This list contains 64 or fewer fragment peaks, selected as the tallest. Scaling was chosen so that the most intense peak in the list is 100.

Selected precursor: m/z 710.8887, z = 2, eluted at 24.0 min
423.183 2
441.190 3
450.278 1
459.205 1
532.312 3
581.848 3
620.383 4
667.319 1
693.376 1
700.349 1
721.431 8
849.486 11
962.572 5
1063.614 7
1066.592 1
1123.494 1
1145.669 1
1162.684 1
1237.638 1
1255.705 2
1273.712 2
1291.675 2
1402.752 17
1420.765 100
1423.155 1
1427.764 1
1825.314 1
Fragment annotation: 450.28 (y3); 620.38 (y5); 721.43 (y6); 849.49 (y7); 962.57 (y8); 1063.61 (y9); 532.31 (y9(2+)); 1162.68 (y10); 581.85 (y10(2+)); 459.21 (b4); 700.35 (b6); 1145.67 (y10-NH3); 1273.71 (y11-H2O); 441.19 (b4-H2O); 1420.77 (prec)
Best candidate: EEVTLQTGIKRF [very high]
Bond coverage: 7 of 11
Species: Homo sapiens
Neutral mass: 1419.763 Da

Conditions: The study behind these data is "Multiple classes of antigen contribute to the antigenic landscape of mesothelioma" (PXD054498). Source species: Homo sapiens. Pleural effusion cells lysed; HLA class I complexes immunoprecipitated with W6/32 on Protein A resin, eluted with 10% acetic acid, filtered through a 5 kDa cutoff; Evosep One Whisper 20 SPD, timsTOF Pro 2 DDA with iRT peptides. Conditions of this sample: material: pleural effusion cells; clinical group: epithelioid malignant pleural mesothelioma; extract: HLA class I peptides (W6/32 immunoprecipitation). Undigested sample; no protease applied. The mass spectrometer was Bruker Daltonics timsTOF series.